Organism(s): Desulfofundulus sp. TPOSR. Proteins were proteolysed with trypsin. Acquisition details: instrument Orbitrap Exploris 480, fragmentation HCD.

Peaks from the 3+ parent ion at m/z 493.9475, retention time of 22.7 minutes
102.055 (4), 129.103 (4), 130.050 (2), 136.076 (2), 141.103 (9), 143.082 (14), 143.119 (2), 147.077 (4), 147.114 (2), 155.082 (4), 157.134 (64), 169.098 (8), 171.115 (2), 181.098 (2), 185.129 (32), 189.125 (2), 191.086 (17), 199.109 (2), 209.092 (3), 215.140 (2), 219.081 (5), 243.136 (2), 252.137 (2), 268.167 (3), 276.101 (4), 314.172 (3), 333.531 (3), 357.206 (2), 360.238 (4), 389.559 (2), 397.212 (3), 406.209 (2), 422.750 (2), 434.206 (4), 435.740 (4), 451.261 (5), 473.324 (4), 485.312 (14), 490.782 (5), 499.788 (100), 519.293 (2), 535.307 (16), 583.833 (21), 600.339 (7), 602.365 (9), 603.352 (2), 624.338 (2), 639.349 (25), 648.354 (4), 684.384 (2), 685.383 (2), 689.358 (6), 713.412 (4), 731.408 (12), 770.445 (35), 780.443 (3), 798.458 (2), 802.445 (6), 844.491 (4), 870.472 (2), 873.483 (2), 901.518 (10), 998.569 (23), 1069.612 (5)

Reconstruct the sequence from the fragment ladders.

The precursor is at m/z 493.9475, its charge is 3+, and its neutral mass is 1478.821 Da.

y ladder, read from the C-terminal end, beginning with water plus a proton (19.018):
y1 147.114: +128.096 = K
y3 360.238: +213.124 = a gap (could be G + R, or N + V, in either order)
y4 473.324: +113.086 = L/I
y5 602.365: +129.041 = E
y6 731.408: +129.043 = E
y7 844.491: +113.083 = L/I
y8 901.518: +57.027 = G
y9 998.569: +97.051 = P
y10 1069.612: +71.043 = A
Intact peptide (MH+) less the final y ion: 410.22 = a gap, not read here

The b series goes from the N-terminus, and its starting value is a proton (1.007):
b2 185.129: +184.122 = a gap (could be A + L/I, in either order)
b3 314.172: +129.043 = E

Between the cleavages of b 314.172 and y 1069.612, by the precursor mass: 97.05 = P

The steps fix <gap 184.122>EPAPGLEEL<gap 213.124>K, where a mass stands for residues that they leave open. Each L may be isoleucine.

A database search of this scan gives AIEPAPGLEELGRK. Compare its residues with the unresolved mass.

184.122 Da is AI, whose residues add up to 184.121.
213.124 Da is GR, whose residues add up to 213.123.
Whole peptide: calculated 1478.809 Da, measured 1478.821.

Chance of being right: 0.99
Annotation: 147.114 is y1 | 360.238 is y3 | 473.324 is y4 | 602.365 is y5 | 731.408 is y6 | 844.491 is y7 | 422.750 is y7^2 | 901.518 is y8 | 451.261 is y8^2 | 998.569 is y9 | 499.788 is y9^2 | 1069.612 is y10 | 535.307 is y10^2 | 583.833 is y11^2 | 389.559 is y11^3 | 648.354 is y12^2 | 185.129 is b2 | 314.172 is b3 | 129.103 is y1-H2O | 357.206 is y6-H2O^2 | 490.782 is y9-H2O^2 | 639.349 is y12-H2O^2 | 157.134 is a2 | 141.103 is int PA-CO | 143.119 is int GL-CO | 155.082 is int PG | 169.098 is int PA | 171.115 is int GL | 215.140 is int IE-CO | 243.136 is int IE | 268.167 is int PGL | 397.212 is int PGLE | 102.055 is imm. E